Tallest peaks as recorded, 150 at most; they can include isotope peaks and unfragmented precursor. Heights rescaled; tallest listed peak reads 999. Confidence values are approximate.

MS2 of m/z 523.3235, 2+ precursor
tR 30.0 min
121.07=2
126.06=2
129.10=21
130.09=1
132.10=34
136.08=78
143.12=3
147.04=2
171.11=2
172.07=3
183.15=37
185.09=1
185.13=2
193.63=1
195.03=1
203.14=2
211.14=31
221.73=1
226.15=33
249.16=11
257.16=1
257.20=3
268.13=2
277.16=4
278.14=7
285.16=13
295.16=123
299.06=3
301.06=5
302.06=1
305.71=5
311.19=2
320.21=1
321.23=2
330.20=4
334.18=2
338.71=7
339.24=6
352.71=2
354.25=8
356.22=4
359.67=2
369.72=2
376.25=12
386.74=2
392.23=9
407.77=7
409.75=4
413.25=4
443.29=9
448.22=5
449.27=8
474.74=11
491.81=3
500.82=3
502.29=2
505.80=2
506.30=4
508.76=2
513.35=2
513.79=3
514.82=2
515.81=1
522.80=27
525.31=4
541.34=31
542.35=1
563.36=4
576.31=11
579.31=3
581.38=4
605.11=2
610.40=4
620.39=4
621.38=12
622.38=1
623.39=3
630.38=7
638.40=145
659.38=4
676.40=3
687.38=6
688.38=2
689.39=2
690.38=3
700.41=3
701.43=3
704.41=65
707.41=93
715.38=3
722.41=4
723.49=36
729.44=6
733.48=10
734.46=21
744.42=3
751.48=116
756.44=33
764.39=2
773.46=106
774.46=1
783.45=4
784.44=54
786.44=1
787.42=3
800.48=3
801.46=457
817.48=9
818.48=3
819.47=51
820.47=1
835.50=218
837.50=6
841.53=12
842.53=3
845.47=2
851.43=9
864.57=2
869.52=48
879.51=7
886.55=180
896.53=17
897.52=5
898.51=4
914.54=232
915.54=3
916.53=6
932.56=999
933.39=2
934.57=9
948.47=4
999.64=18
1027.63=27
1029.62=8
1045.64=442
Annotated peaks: 132.10 = y1+ +L; 295.16 = y2+ +Y; 579.31 = y5+ +NGL; 707.41 = y6+ +K; 835.50 = y7+ +K; 932.56 = y8+ +P; 211.14 = b2+ +LP; 339.24 = b3+ +K; 581.38 = b5+ +KN; 638.40 = b6+ +G; 751.48 = b7+ +L; 376.25 = b7++; 914.54 = b8+ +Y; 277.16 = y2-H2O+; 690.38 = y6-NH3+; 409.75 = y7-NH3++; 321.23 = b3-H2O+; 563.36 = b5-H2O+; 620.39 = b6-H2O+; 621.38 = b6-NH3+; 311.19 = b6-NH3++; 733.48 = b7-H2O+; 734.46 = b7-NH3+; 896.53 = b8-H2O+; 897.52 = b8-NH3+; 183.15 = a2+; 610.40 = a6+; 886.55 = a8+; 1045.64 = prec+; 143.12 = internal GL-CO; 171.11 = internal GL; 172.07 = internal NG; 226.15 = internal PK; 257.20 = internal KK; 285.16 = internal NGL; 334.18 = internal GLY; 354.25 = internal PKK; 413.25 = internal KNGL; 448.22 = internal NGLY; 525.31 = internal PKKNG; 136.08 = imm(Y); 622.38 = b6-NH3+ isotope; 915.54 = b8+ isotope
ID: LPKKNGLYL
Confidence in the match: 0.99
Mods: none | Elemental formula: C50H84N12O12 | Explained intensity: 70% | Backbone bonds with an ion: 8 of 8 | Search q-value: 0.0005 | Residues whose order the peaks leave open: none

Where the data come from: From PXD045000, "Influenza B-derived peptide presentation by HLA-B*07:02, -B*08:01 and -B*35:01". The biological material was derived from Homo sapiens. Peptides analyzed as is, no protease digest. Instrument = Q Exactive.